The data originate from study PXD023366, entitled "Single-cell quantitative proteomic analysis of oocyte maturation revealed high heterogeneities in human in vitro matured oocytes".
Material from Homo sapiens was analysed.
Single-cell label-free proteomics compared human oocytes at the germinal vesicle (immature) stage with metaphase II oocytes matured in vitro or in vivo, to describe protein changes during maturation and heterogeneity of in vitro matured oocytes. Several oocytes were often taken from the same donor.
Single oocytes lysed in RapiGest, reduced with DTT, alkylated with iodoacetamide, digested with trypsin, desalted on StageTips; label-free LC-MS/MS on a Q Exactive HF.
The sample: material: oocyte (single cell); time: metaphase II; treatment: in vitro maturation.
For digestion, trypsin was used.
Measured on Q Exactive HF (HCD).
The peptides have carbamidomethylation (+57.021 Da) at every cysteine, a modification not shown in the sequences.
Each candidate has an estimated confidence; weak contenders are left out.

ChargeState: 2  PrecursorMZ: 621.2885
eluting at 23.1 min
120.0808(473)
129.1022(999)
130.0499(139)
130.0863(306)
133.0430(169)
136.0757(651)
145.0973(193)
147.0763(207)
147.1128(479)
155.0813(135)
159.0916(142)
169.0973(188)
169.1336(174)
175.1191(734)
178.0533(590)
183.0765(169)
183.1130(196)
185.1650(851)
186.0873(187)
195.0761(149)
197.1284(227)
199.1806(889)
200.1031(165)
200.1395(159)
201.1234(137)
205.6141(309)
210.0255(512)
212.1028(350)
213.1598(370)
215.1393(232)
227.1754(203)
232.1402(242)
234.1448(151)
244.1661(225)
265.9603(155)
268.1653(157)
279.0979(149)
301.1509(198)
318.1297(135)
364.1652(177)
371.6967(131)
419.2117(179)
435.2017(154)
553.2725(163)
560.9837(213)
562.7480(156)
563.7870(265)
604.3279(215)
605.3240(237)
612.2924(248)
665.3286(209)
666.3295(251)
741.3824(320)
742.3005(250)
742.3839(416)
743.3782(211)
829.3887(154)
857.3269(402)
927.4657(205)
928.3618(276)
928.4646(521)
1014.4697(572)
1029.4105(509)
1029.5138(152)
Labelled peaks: 147.1128 (y1 +K) | 364.1652 (y3 +GC) | 435.2017 (y4 +A) | 742.3005 (y6 +FC) | 857.3269 (y7 +D) | 928.3618 (y8 +A) | 1029.4105 (y9 +T) | 213.1598 (b2 +VL) | 129.1022 (y1-18) | 130.0863 (y1-17) | 562.7480 (y10-18^2+) | 185.1650 (a2) | 120.0808 (immonium F) | 133.0430 (immonium C(cam))
Top hit: VLTADFCAGCK
Assignment confidence: confident, 99%
Molecular formula: C52H84N14O17S2
Precursor error: +3.6 ppm
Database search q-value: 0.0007
Source protein: Uncharacterized aarF domain-containing protein kinase 5 (ADCK5, Q3MIX3)
Residues whose order the peaks leave open: V1-L2, F6-C7, G9-C10